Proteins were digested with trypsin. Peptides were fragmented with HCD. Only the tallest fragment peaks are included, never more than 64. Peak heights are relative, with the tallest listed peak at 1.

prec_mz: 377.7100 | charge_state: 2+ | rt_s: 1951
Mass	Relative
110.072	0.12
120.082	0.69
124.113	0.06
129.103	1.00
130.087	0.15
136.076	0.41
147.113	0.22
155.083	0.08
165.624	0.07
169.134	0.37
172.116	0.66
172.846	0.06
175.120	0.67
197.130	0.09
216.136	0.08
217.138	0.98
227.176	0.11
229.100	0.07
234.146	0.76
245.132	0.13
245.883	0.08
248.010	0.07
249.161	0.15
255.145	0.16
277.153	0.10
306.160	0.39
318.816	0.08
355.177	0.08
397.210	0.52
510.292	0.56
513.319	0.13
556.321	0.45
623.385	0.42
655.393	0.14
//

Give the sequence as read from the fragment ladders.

The precursor sits at m/z 377.7100 with charge 2+, so the neutral mass is 753.405 Da.

The y ladder begins at 19.018 (water plus a proton) and is read from the C-terminus:
y1 147.113: +128.095 = K
y2 234.146: +87.033 = S
y3 397.210: +163.064 = Y
y4 510.292: +113.082 = L/I
y5 623.385: +113.093 = L/I
End of the y ladder to MH+: 131.03 = M

The assignment is MLLYSK, and calculation gives its mass as 753.409 Da. The mass differences alone cannot distinguish L from I.

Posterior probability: 90%
Marked peaks: 129.10 = y1-H2O; 217.14 = a2; 234.15 = y2; 510.29 = y4; 397.21 = y3; 623.39 = y5; 136.08 = imm. Y; 147.11 = y1; 249.16 = int LY-CO; 130.09 = y1-NH3; 245.13 = b2; 227.18 = int LL; 277.15 = int LY; 216.14 = y2-H2O